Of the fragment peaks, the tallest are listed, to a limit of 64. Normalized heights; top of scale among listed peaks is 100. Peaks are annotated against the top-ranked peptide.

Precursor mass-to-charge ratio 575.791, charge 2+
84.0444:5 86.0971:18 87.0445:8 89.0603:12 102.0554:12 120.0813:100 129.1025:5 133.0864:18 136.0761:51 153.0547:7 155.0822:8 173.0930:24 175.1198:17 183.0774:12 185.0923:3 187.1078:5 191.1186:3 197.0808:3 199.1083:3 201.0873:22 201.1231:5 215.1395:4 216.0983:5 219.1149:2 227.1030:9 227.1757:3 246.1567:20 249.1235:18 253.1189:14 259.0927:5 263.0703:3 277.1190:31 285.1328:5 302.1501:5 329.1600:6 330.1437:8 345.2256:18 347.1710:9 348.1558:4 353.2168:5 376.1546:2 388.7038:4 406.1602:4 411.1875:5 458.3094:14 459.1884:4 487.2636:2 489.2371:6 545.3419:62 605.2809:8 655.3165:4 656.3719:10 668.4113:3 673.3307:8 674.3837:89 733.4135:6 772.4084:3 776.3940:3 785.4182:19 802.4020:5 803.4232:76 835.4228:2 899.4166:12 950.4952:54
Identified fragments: 175.12 (y1 +R) | 246.16 (y2 +A) | 345.23 (y3 +V) | 458.31 (y4 +L) | 545.34 (y5 +S) | 674.38 (y6 +E) | 803.42 (y7 +E) | 950.50 (y8 +F) | 201.09 (b2 +EA) | 348.16 (b3 +F) | 656.37 (y6-H2O) | 785.42 (y7-H2O) | 183.08 (b2-H2O) | 330.14 (b3-H2O) | 459.19 (b4-H2O) | 102.06 (a1) | 173.09 (a2) | 191.12 (int(AF-CO)) | 201.12 (int(SL)) | 219.11 (int(AF)) | 249.12 (int(FE-CO)) | 259.09 (int(EE)) | 277.12 (int(FE)) | 406.16 (int(FEE)) | 84.04 (imm E-H2O) | 86.10 (imm L/I) | 120.08 (imm F)
Peptide candidates: {"EAFEESLVAR": 0.99}
Modifications: none; Share of listed intensity explained: 71%; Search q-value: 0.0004; Taxon: Homo sapiens; Observed mass: 1149.567 Da

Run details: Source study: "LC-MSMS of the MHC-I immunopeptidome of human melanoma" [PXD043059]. Species of origin: Homo sapiens. A protease was not used on the sample before the peptides were measured. The experiment used orbitrap as its mass spectrometer.